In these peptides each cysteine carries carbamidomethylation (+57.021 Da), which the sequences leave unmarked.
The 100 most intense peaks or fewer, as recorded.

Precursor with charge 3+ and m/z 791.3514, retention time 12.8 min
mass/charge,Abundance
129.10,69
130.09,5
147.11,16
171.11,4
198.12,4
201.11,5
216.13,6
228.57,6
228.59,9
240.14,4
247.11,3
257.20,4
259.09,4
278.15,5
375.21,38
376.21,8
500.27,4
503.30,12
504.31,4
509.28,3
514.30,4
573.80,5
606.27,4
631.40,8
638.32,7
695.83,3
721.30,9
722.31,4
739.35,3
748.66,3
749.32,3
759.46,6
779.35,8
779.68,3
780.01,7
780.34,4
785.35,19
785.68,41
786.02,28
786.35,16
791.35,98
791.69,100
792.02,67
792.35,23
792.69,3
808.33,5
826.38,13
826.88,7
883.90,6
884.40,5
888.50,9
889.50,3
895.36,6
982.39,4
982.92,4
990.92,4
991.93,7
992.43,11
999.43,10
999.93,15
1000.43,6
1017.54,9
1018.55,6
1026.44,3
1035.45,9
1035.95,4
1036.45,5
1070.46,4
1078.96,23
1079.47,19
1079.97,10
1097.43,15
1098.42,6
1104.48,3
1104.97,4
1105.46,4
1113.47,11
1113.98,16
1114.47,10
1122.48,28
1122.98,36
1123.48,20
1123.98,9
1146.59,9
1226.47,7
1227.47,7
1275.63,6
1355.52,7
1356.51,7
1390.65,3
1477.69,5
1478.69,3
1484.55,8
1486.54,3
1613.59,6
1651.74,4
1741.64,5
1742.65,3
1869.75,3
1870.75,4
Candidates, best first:
1) KSSSSEDSSSDEEEEQKKPMK - confident, 99%
Chemical formula: C93H154N26O44S
Monoisotopic mass: 2371.0333 Da
Error: -0.4 ppm
Intensity explained: 92%
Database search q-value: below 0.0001
Organism: Homo sapiens
Observed mass: 2371.032 Da
Ion assignments: 791.69 = parent^3+ isotope; 791.35 = parent^3+; 129.10 = y1-H2O; 792.02 = parent^3+ 2nd isotope; 785.68 = parent-NH3^3+; 375.21 = y3; 1122.98 = y20^2+ isotope; 786.02 = parent-NH3^3+ isotope; 1122.48 = y20^2+; 1078.96 = y19^2+; 792.35 = parent^3+ 3rd isotope; 1123.48 = y20^2+ 2nd isotope; 785.35 = parent-H2O^3+; 1079.47 = y19^2+ isotope; 147.11 = y1; 786.35 = parent-NH3^3+ 2nd isotope; 1097.43 = b11; 999.93 = b18^2+ isotope; 826.38 = y14^2+; 503.30 = y4; 1113.47 = b20^2+; 992.43 = y17^2+ isotope; 999.43 = b18^2+; 1079.97 = y19^2+ 2nd isotope; 1146.59 = y9; 721.30 = b7; 1017.54 = y8; 1123.98 = y20^2+ 3rd isotope; 888.50 = y7; 1035.45 = y18^2+; 1484.55 = b14; 631.40 = y5; 376.21 = y3 isotope; 826.88 = y14^2+ isotope; 991.93 = y17^2+; 638.32 = y10^2+; 1226.47 = b12; 1355.52 = b13; 1356.51 = b13 isotope; 1227.47 = b12 isotope; 883.90 = y15^2+; 759.46 = y6; 895.36 = b9; 1098.42 = b11 isotope; 216.13 = b2; 1613.59 = b15; 1018.55 = y8 isotope; 1000.43 = b18^2+ 2nd isotope; 1275.63 = y10; 1741.64 = b16; 884.40 = y15^2+ isotope; 130.09 = y1-NH3; 278.15 = y2; 1036.45 = y18^2+ 2nd isotope; 1477.69 = y12; 573.80 = y9^2+; 808.33 = b8; 259.09 = EE internal; 780.34 = a8; 1870.75 = b17 isotope; 198.12 = b2-H2O; 500.27 = y8-H2O^2+; 1035.95 = y18^2+ isotope; 504.31 = y4 isotope; 1105.46 = b20-NH3^2+ isotope; 1070.46 = y19-NH3^2+; 1651.74 = y14; 990.92 = b18-NH3^2+; 982.92 = y17-H2O^2+; 257.20 = KK internal; 722.31 = b7 isotope; 1104.97 = b20-NH3^2+; 606.27 = b6; 982.39 = b10; 514.30 = EQKK internal; 739.35 = y12^2+; 509.28 = y8^2+; 1026.44 = y18-H2O^2+; 889.50 = y7 isotope; 695.83 = y11^2+; 1478.69 = y12 isotope; 1869.75 = b17; 1104.48 = b20-H2O^2+; 1742.65 = b16 isotope; 1390.65 = y11; 748.66 = y20^3+

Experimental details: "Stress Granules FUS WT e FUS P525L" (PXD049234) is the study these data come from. Sample: Homo sapiens. For digestion, trypsin was used. Spectra were acquired by HCD fragmentation; the instrument was Orbitrap Exploris 480.